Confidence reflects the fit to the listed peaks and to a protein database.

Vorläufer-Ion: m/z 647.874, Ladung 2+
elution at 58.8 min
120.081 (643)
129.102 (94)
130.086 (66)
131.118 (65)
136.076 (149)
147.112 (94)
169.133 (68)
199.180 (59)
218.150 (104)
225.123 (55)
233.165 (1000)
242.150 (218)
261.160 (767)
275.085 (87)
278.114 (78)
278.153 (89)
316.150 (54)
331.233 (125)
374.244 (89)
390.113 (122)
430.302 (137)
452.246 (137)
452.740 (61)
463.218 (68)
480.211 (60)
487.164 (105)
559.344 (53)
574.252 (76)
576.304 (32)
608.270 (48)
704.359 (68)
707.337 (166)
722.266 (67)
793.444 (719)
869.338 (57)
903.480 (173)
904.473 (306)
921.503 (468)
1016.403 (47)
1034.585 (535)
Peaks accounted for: 147.112 = y1 | 218.150 = y2 | 331.233 = y3 | 430.302 = y4 | 559.344 = y5 | 793.444 = y7 | 921.503 = y8 | 1034.585 = y9 | 261.160 = b2 | 374.244 = b3 | 129.102 = y1-H2O | 130.086 = y1-NH3 | 904.473 = y8-NH3 | 452.246 = y8-H2O^2 | 452.740 = y8-NH3^2 | 233.165 = a2 | 242.150 = internal LQ | 316.150 = internal SEV | 463.218 = internal FSEV | 120.081 = Imm-F
Candidate peptides:
#1 FLLQFSEVLAK: 99%
Modifications: none
Molecular formula: C63H99N13O16
Explained intensity: 77%
Bonds covered: 8 of 10
Observed mass: 1293.733 Da

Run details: The origin of the sample is Homo sapiens. The data were collected using HCD fragmentation.